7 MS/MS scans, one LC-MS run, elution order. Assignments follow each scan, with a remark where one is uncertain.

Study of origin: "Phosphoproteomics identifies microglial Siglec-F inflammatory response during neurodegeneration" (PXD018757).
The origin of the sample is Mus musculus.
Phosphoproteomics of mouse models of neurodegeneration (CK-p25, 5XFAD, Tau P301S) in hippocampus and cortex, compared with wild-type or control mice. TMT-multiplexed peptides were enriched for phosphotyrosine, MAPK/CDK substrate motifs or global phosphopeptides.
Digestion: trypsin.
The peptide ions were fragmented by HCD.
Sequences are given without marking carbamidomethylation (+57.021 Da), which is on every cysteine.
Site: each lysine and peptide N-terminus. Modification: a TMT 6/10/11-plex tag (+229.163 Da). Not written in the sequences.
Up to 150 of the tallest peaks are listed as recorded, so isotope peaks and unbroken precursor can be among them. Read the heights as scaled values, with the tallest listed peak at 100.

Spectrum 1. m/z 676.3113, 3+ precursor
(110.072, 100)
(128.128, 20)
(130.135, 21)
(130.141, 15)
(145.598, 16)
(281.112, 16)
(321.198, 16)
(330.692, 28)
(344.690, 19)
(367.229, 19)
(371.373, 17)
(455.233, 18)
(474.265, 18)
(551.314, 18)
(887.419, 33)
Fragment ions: 474.27 is y4, 887.42 is y9, 367.23 is b1, 551.31 is b3, 344.69 is b4²⁺, 110.07 is imm. H, 128.13 is reporter ion, 130.14 is reporter ion, 130.14 is reporter ion
Putative IDs: {"HPSHSTS[Phospho]PSGPGDEVAR": 0.50, "HPSHS[Phospho]TSPSGPGDEVAR": 0.20, "HPSHST[Phospho]SPSGPGDEVAR": 0.10, "none of these": 0.20}

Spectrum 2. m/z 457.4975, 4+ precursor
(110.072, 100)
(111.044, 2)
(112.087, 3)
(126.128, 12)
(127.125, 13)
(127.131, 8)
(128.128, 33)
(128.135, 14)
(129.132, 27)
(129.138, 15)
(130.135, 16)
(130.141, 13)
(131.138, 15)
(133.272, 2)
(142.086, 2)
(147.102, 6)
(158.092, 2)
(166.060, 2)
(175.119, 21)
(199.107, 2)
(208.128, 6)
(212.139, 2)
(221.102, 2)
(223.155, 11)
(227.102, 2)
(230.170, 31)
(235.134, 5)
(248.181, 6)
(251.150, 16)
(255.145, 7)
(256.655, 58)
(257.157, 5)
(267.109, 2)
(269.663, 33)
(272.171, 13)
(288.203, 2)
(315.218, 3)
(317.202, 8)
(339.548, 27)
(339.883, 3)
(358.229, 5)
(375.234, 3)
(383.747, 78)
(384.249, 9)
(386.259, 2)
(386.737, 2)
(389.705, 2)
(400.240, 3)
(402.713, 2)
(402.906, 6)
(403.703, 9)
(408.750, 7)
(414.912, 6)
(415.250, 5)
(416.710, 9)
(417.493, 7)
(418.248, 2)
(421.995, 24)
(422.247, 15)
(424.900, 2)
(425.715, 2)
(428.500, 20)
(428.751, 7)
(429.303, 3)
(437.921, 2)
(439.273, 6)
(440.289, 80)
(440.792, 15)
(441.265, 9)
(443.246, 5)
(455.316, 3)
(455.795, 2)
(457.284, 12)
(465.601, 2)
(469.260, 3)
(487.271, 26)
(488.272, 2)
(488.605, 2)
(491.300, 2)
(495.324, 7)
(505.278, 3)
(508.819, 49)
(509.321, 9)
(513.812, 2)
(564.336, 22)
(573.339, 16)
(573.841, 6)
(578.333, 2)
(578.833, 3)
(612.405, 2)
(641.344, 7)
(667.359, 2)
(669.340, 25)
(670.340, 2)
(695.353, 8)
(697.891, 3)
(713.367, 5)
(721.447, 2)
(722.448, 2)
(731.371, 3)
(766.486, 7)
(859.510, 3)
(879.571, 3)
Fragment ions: 175.12 is y1, 272.17 is y2, 315.22 is y3²⁺, 766.49 is y4, 383.75 is y4²⁺, 879.57 is y5, 440.29 is y5²⁺, 508.82 is y6²⁺, 339.55 is y6³⁺, 573.34 is y7²⁺, 414.91 is y8³⁺, 317.20 is b1, 418.25 is b2, 158.09 is y1-NH3, 255.15 is y2-NH3, 612.41 is y3-NH3, 375.23 is y4-NH3²⁺, 564.34 is y7-H2O²⁺, 400.24 is b2-H2O, 487.27 is b3-H3PO4, 713.37 is b5-H3PO4, 425.72 is b6-H3PO4²⁺, 199.11 is int PE-CO, 223.16 is int HL-CO, 227.10 is int PE, 251.15 is int HL, 267.11 is int EH, 455.32 is int KP, 495.32 is int HK, 110.07 is imm. H, 112.09 is imm. R-NH3, 230.17 is whole tag, 126.13 is reporter ion, 127.13 is reporter ion, 127.13 is reporter ion, 128.13 is reporter ion, 128.14 is reporter ion, 129.13 is reporter ion, 129.14 is reporter ion, 130.14 is reporter ion, 130.14 is reporter ion, 131.14 is reporter ion, 339.88 is y6³⁺ 13C, 384.25 is y4²⁺ 13C, 415.25 is y8³⁺ 13C, 440.79 is y5²⁺ 13C, 488.27 is b3-H3PO4 13C, 509.32 is y6²⁺ 13C, 573.84 is y7²⁺ 13C
Putative IDs: {"STS[Phospho]PEHLHKPR": 0.95}

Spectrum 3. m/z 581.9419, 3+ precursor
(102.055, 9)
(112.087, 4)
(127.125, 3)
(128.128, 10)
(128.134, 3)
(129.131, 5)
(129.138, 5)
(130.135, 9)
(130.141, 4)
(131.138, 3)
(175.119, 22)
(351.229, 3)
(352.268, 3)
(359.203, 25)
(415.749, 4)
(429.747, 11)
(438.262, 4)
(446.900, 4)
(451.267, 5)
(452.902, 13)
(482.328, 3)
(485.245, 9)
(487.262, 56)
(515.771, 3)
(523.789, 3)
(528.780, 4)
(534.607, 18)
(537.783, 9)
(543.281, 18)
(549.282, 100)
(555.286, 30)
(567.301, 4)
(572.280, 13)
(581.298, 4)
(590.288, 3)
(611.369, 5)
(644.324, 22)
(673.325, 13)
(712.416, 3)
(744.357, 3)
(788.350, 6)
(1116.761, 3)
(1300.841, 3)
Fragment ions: 175.12 is y1, 359.20 is y3, 429.75 is b5²⁺, 487.26 is b6²⁺, 537.78 is b7²⁺, 485.25 is y5-H3PO4, 572.28 is y6-H3PO4, 673.33 is y7-H3PO4, 788.35 is y8-H3PO4, 482.33 is b2-NH3, 611.37 is b3-NH3, 712.42 is b4-NH3, 528.78 is b7-H2O²⁺, 644.32 is b10-H3PO4²⁺, 549.28 is prec-H3PO4³⁺, 102.06 is imm. E, 112.09 is imm. R-NH3, 127.13 is reporter ion, 128.13 is reporter ion, 128.13 is reporter ion, 129.13 is reporter ion, 129.14 is reporter ion, 130.14 is reporter ion, 130.14 is reporter ion, 131.14 is reporter ion
Putative IDs: {"RLETEDTSGS[Phospho]PSR": 0.95}

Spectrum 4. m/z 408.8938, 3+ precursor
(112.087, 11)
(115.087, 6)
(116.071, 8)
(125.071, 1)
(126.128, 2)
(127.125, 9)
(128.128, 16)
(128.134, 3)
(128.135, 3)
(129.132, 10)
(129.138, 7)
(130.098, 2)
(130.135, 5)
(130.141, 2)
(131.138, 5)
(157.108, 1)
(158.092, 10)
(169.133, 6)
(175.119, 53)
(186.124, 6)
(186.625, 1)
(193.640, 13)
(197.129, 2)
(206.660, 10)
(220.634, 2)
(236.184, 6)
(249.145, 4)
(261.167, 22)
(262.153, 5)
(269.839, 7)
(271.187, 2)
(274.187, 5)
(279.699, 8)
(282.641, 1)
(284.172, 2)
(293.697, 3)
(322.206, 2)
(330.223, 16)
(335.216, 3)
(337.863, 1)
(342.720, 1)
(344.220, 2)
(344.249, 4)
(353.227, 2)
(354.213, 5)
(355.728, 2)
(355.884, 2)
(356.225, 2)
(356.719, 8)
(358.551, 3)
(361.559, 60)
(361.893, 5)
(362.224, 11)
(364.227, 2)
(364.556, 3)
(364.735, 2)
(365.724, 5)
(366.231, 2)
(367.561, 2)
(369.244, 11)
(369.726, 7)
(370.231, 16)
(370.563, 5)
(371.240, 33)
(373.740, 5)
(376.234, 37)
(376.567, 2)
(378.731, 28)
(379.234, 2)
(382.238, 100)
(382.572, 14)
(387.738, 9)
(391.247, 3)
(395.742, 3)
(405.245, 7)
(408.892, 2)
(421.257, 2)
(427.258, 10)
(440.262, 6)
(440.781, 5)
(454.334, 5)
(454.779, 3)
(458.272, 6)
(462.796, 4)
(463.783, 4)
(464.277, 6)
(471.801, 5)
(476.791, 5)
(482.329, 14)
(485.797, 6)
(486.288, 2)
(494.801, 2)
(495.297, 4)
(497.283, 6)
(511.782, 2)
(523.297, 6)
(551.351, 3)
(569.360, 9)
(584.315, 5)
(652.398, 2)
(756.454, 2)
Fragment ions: 175.12 is y1, 274.19 is y2, 371.24 is y3, 186.12 is y3²⁺, 193.64 is b1²⁺, 293.70 is b3²⁺, 344.22 is b4²⁺, 157.11 is y1-H2O, 158.09 is y1-NH3, 353.23 is y3-H2O, 354.21 is y3-NH3, 440.26 is y4-H3PO4, 220.63 is y4-H3PO4²⁺, 482.33 is b2-NH3, 569.36 is b3-NH3, 335.22 is b4-H2O²⁺, 756.45 is b5-H3PO4, 378.73 is b5-H3PO4²⁺, 427.26 is b6-H3PO4²⁺, 476.79 is b7-H3PO4²⁺, 376.23 is prec-H3PO4³⁺, 408.89 is prec³⁺, 112.09 is imm. R-NH3, 126.13 is reporter ion, 127.13 is reporter ion, 128.13 is reporter ion, 128.13 is reporter ion, 128.14 is reporter ion, 129.13 is reporter ion, 129.14 is reporter ion, 130.14 is reporter ion, 130.14 is reporter ion, 131.14 is reporter ion, 186.63 is y3²⁺ 13C, 376.57 is prec-H3PO4³⁺ 13C, 379.23 is b5-H3PO4²⁺ 13C
Putative IDs: {"RLSTS[Phospho]PVR": 0.55, "RLST[Phospho]SPVR": 0.40}

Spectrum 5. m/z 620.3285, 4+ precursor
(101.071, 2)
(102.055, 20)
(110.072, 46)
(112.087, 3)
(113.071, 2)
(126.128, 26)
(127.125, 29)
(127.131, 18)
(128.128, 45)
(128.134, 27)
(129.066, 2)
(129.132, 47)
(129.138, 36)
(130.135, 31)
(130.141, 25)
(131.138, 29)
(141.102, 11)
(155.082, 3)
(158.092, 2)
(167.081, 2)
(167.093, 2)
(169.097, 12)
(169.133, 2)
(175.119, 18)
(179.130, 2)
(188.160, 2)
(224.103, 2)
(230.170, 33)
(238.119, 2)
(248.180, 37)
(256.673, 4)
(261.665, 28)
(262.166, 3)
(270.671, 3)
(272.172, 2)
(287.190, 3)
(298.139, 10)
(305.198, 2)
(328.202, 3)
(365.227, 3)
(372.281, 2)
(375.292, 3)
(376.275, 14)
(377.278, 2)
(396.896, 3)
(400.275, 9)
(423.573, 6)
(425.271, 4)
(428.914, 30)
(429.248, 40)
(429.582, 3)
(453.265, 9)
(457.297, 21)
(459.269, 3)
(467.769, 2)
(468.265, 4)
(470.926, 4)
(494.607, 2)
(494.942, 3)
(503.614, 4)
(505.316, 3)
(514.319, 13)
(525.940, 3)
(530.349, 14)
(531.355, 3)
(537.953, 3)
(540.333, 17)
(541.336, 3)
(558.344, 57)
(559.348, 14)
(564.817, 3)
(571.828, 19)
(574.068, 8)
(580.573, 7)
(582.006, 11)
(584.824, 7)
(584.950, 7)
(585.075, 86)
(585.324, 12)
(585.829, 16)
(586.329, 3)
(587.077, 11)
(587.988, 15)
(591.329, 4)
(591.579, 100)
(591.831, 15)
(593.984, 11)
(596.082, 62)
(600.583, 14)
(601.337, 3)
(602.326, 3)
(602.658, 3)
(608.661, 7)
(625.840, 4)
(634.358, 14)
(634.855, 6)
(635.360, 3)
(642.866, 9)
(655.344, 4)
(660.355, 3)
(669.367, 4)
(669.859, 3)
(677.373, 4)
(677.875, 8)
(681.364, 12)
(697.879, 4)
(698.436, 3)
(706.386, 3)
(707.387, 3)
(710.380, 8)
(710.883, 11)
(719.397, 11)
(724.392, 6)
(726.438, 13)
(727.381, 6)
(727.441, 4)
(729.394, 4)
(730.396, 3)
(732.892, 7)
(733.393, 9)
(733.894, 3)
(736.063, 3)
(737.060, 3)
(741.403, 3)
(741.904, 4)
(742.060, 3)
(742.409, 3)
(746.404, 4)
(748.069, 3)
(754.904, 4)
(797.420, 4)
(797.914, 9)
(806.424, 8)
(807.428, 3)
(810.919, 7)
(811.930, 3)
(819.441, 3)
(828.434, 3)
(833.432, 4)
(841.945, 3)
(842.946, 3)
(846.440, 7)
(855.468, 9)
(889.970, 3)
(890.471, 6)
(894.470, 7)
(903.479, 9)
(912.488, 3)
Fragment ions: 175.12 is y1, 272.17 is y2, 681.36 is y7, 467.77 is y9²⁺, 642.87 is y12²⁺, 428.91 is y12³⁺, 584.95 is y16³⁺, 287.19 is b1, 400.28 is b2, 457.30 is b3, 558.34 is b4, 726.44 is b6, 855.47 is b7, 158.09 is y1-NH3, 585.83 is y11-NH3²⁺, 634.36 is y12-NH3²⁺, 677.37 is y13-H3PO4²⁺, 540.33 is b4-H2O, 372.28 is a2, 530.35 is a4, 698.44 is a6, 298.14 is int PAE, 102.06 is imm. E, 112.09 is imm. R-NH3, 230.17 is whole tag, 126.13 is reporter ion, 127.13 is reporter ion, 127.13 is reporter ion, 128.13 is reporter ion, 128.13 is reporter ion, 129.13 is reporter ion, 129.14 is reporter ion, 130.14 is reporter ion, 130.14 is reporter ion, 131.14 is reporter ion, 429.25 is y12³⁺ 13C, 429.58 is y12³⁺ 13C2, 531.36 is a4 13C, 541.34 is b4-H2O 13C, 559.35 is b4 13C, 586.33 is y11-NH3²⁺ 13C, 634.86 is y12-NH3²⁺ 13C, 635.36 is y12-NH3²⁺ 13C2, 727.44 is b6 13C
Putative IDs: {"GLGTPAEATS[Phospho]PPRPRPGPTGPR": 0.85, "GLGTPAEAT[Phospho]SPPRPRPGPTGPR": 0.05}

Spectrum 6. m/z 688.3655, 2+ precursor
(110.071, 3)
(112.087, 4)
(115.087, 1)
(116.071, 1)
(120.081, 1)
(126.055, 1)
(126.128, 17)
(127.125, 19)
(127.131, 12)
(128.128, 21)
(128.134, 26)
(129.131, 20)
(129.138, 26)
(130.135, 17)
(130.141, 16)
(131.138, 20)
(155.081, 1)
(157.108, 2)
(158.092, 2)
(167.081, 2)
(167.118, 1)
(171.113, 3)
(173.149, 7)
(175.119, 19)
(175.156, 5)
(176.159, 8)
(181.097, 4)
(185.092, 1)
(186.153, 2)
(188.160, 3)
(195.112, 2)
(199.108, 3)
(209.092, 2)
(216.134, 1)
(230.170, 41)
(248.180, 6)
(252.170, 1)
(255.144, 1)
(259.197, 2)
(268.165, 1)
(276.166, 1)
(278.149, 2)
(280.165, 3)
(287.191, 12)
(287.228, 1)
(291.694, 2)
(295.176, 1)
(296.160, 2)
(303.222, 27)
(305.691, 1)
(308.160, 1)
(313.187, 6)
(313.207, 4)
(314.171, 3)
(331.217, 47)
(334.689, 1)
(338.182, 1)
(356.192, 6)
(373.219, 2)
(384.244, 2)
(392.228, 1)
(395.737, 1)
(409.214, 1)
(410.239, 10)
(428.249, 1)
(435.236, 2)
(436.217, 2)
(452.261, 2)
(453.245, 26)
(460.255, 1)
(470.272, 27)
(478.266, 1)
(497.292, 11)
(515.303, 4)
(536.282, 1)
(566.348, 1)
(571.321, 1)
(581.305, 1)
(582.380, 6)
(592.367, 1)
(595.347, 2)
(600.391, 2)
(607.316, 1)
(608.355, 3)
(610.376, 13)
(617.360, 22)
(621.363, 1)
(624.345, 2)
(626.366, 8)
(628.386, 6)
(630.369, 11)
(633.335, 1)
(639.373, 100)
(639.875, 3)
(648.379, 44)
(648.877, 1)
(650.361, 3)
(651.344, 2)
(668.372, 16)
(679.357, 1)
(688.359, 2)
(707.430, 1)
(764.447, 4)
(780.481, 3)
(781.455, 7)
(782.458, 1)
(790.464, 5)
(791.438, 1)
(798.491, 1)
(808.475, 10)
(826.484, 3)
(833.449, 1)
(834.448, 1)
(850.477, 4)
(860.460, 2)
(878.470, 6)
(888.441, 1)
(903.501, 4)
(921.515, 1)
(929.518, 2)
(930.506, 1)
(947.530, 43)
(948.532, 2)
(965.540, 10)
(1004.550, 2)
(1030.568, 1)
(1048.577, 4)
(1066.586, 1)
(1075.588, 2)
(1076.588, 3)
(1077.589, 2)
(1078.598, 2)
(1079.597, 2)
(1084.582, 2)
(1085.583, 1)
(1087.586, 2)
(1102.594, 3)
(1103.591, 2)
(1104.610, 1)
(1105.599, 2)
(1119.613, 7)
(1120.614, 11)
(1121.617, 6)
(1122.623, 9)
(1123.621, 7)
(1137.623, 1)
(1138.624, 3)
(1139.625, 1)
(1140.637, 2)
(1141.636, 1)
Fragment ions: 175.12 is y1, 276.17 is y2, 373.22 is y3, 470.27 is y4, 571.32 is y5, 668.37 is y6, 334.69 is y6²⁺, 781.46 is y7, 331.22 is b1, 157.11 is y1-H2O, 158.09 is y1-NH3, 356.19 is y3-NH3, 452.26 is y4-H2O, 453.25 is y4-NH3, 650.36 is y6-H2O, 651.34 is y6-NH3, 850.48 is y8-H3PO4, 947.53 is y9-H3PO4, 497.29 is b3-H3PO4, 610.38 is b4-H3PO4, 707.43 is b5-H3PO4, 808.48 is b6-H3PO4, 888.44 is b6-H2O, 303.22 is a1, 639.37 is prec-H3PO4²⁺, 679.36 is prec-H2O²⁺, 688.36 is prec²⁺, 167.12 is int PP-CO, 171.11 is int PT-CO, 181.10 is int PT-H2O, 195.11 is int PP, 199.11 is int PT, 278.15 is int PTP-H2O, 296.16 is int PTP, 112.09 is imm. R-NH3, 230.17 is whole tag, 126.13 is reporter ion, 127.13 is reporter ion, 127.13 is reporter ion, 128.13 is reporter ion, 128.13 is reporter ion, 129.13 is reporter ion, 129.14 is reporter ion, 130.14 is reporter ion, 130.14 is reporter ion, 131.14 is reporter ion, 639.88 is prec-H3PO4²⁺ 13C, 782.46 is y7 13C, 948.53 is y9-H3PO4 13C
Putative IDs: {"TPS[Phospho]LPTPPTR": 0.99}

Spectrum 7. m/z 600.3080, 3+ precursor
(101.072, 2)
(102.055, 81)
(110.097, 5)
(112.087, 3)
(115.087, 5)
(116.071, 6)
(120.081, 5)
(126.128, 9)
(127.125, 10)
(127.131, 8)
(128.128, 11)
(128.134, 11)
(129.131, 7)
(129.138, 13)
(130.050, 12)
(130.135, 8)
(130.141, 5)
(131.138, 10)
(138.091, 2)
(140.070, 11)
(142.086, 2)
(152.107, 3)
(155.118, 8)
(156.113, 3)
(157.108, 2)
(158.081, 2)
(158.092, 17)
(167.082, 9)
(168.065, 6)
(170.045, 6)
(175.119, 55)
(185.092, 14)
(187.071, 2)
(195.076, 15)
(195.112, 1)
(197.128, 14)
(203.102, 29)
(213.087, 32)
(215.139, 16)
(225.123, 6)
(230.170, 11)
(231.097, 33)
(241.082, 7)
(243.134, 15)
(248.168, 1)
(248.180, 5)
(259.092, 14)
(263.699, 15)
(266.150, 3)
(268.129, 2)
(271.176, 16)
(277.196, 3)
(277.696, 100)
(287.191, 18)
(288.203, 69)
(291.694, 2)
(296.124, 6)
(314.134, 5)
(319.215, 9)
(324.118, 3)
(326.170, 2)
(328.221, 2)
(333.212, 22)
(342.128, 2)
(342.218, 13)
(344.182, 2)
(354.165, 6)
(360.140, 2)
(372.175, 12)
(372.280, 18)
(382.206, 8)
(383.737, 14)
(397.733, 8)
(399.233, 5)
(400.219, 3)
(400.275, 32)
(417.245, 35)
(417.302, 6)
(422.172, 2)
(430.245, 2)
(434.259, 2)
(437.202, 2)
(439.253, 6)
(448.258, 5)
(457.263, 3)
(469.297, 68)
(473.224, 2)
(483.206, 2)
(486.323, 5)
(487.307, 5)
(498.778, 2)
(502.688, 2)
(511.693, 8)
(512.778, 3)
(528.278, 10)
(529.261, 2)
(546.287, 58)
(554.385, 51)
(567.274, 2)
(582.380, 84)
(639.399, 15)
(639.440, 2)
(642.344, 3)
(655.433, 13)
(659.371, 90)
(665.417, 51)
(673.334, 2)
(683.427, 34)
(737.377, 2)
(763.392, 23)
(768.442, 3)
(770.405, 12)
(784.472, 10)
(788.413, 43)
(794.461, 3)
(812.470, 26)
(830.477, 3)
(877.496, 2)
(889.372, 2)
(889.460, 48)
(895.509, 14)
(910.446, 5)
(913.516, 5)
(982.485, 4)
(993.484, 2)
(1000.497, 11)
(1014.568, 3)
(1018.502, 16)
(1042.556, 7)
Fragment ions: 175.12 is y1, 288.20 is y2, 417.25 is y3, 546.29 is y4, 659.37 is y5, 788.41 is y6, 889.46 is y7, 1018.50 is y8, 287.19 is b1, 400.28 is b2, 567.27 is b3, 910.45 is b6, 157.11 is y1-H2O, 158.09 is y1-NH3, 271.18 is y2-NH3, 399.23 is y3-H2O, 400.22 is y3-NH3, 528.28 is y4-H2O, 529.26 is y4-NH3, 642.34 is y5-NH3, 770.41 is y6-H2O, 1000.50 is y8-H2O, 469.30 is b3-H3PO4, 582.38 is b4-H3PO4, 683.43 is b5-H3PO4, 763.39 is b5-H2O, 812.47 is b6-H3PO4, 913.52 is b7-H3PO4, 993.48 is b7-H2O, 1042.56 is b8-H3PO4, 372.28 is a2, 197.13 is int LT-H2O, 203.10 is int TE-CO, 213.09 is int TE-H2O, 215.14 is int LT, 225.12 is int EL-H2O, 231.10 is int TE, 241.08 is int EE-H2O, 243.13 is int EL, 259.09 is int EE, 326.17 is int LTE-H2O, 342.13 is int ETE-H2O, 344.18 is int LTE, 354.17 is int ELE-H2O, 360.14 is int ETE, 372.18 is int ELE, 473.22 is int ETEL, 102.06 is imm. E, 112.09 is imm. R-NH3, 230.17 is whole tag, 126.13 is reporter ion, 127.13 is reporter ion, 127.13 is reporter ion, 128.13 is reporter ion, 128.13 is reporter ion, 129.13 is reporter ion, 129.14 is reporter ion, 130.14 is reporter ion, 130.14 is reporter ion, 131.14 is reporter ion
Putative IDs: {"GLS[Phospho]LTETELEELR": 0.99}